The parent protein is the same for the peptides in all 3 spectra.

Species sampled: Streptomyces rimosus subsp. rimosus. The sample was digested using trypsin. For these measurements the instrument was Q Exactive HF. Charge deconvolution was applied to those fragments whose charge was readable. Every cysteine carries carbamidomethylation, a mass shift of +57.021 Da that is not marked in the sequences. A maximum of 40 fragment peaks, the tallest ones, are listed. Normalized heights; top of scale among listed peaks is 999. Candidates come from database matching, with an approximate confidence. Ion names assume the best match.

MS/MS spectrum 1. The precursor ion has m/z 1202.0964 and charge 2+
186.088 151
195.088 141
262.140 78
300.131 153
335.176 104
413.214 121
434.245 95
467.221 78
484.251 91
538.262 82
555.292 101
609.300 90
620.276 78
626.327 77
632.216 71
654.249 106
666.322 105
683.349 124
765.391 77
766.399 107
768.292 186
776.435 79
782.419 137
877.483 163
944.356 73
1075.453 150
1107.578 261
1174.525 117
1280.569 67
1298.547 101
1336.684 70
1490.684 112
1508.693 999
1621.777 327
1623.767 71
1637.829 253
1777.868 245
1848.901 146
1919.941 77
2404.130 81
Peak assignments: 335.176 (y3), 434.245 (y4), 776.435 (y8), 877.483 (y9), 1508.693 (y14), 1621.777 (y15), 1777.868 (y17), 1848.901 (y18), 1919.941 (y19), 186.088 (b2), 300.131 (b3), 413.214 (b4), 484.251 (b5), 555.292 (b6), 626.327 (b7), 683.349 (b8), 782.419 (b9), 1490.684 (y14-H2O), 467.221 (b5-NH3), 538.262 (b6-NH3), 609.300 (b7-NH3), 666.322 (b8-NH3), 765.391 (b9-NH3), 632.216 (internal PMCQD)
Sequences that fit:
* NANIAAAGVLPMCQDTGTAIVMGK: 0.99

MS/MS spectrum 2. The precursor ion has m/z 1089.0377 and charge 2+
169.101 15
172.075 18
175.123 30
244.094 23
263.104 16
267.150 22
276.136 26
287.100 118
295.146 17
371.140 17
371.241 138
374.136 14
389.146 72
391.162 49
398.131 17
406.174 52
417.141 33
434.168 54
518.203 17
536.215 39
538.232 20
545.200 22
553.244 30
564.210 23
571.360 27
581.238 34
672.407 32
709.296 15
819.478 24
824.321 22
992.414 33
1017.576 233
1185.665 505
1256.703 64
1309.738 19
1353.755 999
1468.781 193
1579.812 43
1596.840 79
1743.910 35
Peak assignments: 371.241 (y3), 571.360 (y5), 672.407 (y6), 819.478 (y7), 1017.576 (y9), 1185.665 (y11), 1256.703 (y12), 1353.755 (y13), 1468.781 (y14), 1596.840 (y15), 1743.910 (y16), 287.100 (b3), 434.168 (b4), 581.238 (b5), 709.296 (b6), 824.321 (b7), 992.414 (b9), 1579.812 (y15-NH3), 417.141 (b4-NH3), 564.210 (b5-NH3), 406.174 (a4), 553.244 (a5), 244.094 (internal QD), 263.104 (internal DF), 267.150 (internal FF-CO), 276.136 (internal FQ), 295.146 (internal FF), 391.162 (internal FQD), 538.232 (internal DFFQ)
Sequences that fit:
* GNDFFQDPAPAPTFTSIPVR: 0.99

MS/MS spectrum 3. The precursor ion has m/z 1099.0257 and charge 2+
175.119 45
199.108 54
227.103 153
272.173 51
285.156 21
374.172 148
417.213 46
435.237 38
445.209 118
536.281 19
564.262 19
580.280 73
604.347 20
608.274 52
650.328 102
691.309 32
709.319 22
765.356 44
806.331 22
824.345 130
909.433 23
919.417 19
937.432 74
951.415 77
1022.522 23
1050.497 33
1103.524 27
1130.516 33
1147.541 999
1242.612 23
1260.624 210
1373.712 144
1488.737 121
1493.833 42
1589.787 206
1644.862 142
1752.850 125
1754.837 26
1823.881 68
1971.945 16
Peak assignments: 175.119 (y1), 435.237 (y3), 536.281 (y4), 650.328 (y5), 765.356 (y6), 951.415 (y8), 1147.541 (y10), 1260.624 (y11), 1373.712 (y12), 1488.737 (y13), 1589.787 (y14), 1752.850 (y15), 1823.881 (y16), 227.103 (b2), 374.172 (b3), 445.209 (b4), 608.274 (b5), 709.319 (b6), 824.345 (b7), 937.432 (b8), 1130.516 (y10-NH3), 1242.612 (y11-H2O), 691.309 (b6-H2O), 806.331 (b7-H2O), 919.417 (b8-H2O), 199.108 (a2), 417.213 (a4), 580.280 (a5), 909.433 (a8)
Sequences that fit:
* PEFAYTDLLPVGEDNTPYR: 0.99

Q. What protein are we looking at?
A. Fumarate hydratase class I (fumB, A0ABY3Z0A9).

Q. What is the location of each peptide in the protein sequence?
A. PEFAYTDLLPVGEDNTPYR (2-20), NANIAAAGVLPMCQDTGTAIVMGK (91-114), GNDFFQDPAPAPTFTSIPVR (535-554).

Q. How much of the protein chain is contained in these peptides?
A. Sequence coverage: 63/556 residues, 11%.